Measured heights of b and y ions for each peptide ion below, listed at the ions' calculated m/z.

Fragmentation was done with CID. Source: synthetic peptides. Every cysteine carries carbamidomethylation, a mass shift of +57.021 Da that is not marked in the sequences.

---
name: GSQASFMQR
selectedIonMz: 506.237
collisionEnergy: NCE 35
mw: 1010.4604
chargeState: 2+
mass_to_charge: [145.06, 175.12, 273.12, 291.15, 303.18, 344.16, 370.18, 431.19, 434.21, 434.22, 477.73, 578.26, 581.29, 668.32, 709.30, 739.36, 837.36, 867.41]
abundance: [1, 10, 16, 1, 19, 38, 1, 22, 100, 100, 5, 13, 50, 98, 12, 73, 15, 3]
label: ["b2", "y1", "b3", "y4++", "y2", "b4", "y6++", "b5", "y7++", "y3", "y8++", "b6", "y4", "y5", "b7", "y6", "b8", "y7"]

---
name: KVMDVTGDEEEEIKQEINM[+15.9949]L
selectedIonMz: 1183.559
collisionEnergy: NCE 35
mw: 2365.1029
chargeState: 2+
mass_to_charge: [359.21, 393.18, 474.24, 506.26, 573.31, 617.27, 635.31, 674.35, 696.34, 731.38, 738.33, 763.37, 802.38, 818.37, 846.40, 866.41, 891.46, 897.41, 930.93, 975.45, 987.47, 1004.46, 1004.54, 1044.49, 1069.98, 1104.49, 1118.01, 1119.51, 1133.59, 1233.53, 1262.63, 1362.57, 1391.67, 1475.66, 1520.71, 1603.75, 1635.74, 1692.76, 1731.81, 1793.81, 1860.85, 1892.88, 1973.94]
abundance: [5, 14, 18, 6, 15, 6, 4, 17, 5, 7, 1, 10, 5, 3, 56, 5, 70, 3, 16, 16, 36, 34, 34, 44, 20, 31, 63, 20, 38, 34, 19, 44, 14, 100, 43, 40, 10, 23, 15, 33, 22, 34, 30]
label: ["b3", "y3", "b4", "y4", "b5", "b11++", "y5", "b6", "y11++", "b7", "b13++", "y6", "b14++", "y13++", "b8", "b15++", "y7", "y15++", "b16++", "b9", "b17++", "y17++", "y8", "b18++", "y18++", "b10", "b19++", "y19++", "y9", "b11", "y10", "b12", "y11", "b13", "y12", "b14", "y13", "y14", "b15", "y15", "b16", "y16", "b17"]

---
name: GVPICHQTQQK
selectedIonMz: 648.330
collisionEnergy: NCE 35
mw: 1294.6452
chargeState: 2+
mass_to_charge: [254.15, 275.17, 367.23, 385.20, 403.23, 447.22, 465.22, 504.28, 511.25, 527.26, 570.28, 575.28, 619.82, 632.34, 664.32, 769.40, 792.38, 893.43, 929.43, 1021.49, 1042.51, 1139.56, 1149.55]
abundance: [1, 1, 1, 1, 1, 1, 3, 3, 1, 2, 100, 4, 6, 7, 1, 2, 2, 1, 3, 2, 1, 2, 2]
label: ["b3", "y2", "b4", "y6++", "y3", "b8++", "y7++", "y4", "b9++", "b5", "y9++", "b10++", "y10++", "y5", "b6", "y6", "b7", "b8", "y7", "b9", "y8", "y9", "b10"]